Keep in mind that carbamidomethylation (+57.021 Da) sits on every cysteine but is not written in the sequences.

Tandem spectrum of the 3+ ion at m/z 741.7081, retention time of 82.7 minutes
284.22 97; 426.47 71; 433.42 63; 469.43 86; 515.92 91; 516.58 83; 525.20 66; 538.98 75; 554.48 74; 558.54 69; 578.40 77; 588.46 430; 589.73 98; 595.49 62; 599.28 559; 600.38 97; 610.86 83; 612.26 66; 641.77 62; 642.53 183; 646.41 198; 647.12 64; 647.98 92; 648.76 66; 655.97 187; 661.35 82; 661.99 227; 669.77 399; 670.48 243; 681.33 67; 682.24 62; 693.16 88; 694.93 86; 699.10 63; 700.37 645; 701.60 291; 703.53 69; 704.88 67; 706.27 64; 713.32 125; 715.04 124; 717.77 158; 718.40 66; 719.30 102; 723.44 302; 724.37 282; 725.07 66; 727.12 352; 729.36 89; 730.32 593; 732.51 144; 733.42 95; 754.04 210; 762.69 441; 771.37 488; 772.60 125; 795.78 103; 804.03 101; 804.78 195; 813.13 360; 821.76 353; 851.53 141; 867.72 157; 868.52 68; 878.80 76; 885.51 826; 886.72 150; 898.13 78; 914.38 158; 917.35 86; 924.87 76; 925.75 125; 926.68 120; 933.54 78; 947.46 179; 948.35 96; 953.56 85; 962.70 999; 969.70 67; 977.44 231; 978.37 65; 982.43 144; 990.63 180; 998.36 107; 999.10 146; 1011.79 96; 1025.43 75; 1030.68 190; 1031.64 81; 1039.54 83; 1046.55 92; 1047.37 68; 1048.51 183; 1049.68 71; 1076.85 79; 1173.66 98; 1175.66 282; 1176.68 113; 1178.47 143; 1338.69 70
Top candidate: GAVFFTHATNEYNATPEILK 0.99
PTMs: none
Chemical formula: C102H151N25O31
Theoretical neutral mass: 2222.1008 Da
Explained intensity: 39%
From protein: Phosphoglycerol transferase MdoB-like AlkP superfamily enzyme (HNR31_000223, A0A7W0BWI9)
Location: 312-331
Protein's organism: Thermaerobacillus caldiproteolyticus
Measured neutral mass: 2222.102 Da
Order taken from the database: G1-V3, T6-H7, A8-T9, P16-I18, L19-K20
Fragment matches:
588.46: b11²⁺
589.73: y10²⁺
599.28: y5
600.38: y5 isotope
646.41: y11²⁺
669.77: b12²⁺
700.37: y6
717.77: b13-H2O²⁺
727.12: b13²⁺
732.51: y13²⁺
762.69: b14²⁺
771.37: y7
804.03: b15-H2O²⁺
813.13: b15²⁺
851.53: y15²⁺
885.51: y8
914.38: b9-H2O
924.87: y16²⁺
982.43: b18²⁺
998.36: y17²⁺
1046.55: b10
1047.37: b10 isotope
1048.51: y9
1049.68: y9 isotope
1338.69: b12

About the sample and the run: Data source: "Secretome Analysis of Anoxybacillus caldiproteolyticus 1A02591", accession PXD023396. The sample analysed here came from Thermaerobacillus caldiproteolyticus. The sample: strain: 1A02591; material: culture supernatant (secretome); medium: casein medium (0.3% casein, 0.2% yeast extract, artificial seawater, pH 7.5); time: 12 h growth at 55°C; extract: TCA/acetone precipitated proteins, trypsin digest; genome: JAEILW000000000. The peptides come from proteins digested with trypsin. Fragmentation was carried out by CID, with LTQ Orbitrap Elite as the instrument. Low-resolution MS/MS; allow 0.5 m/z on fragment masses.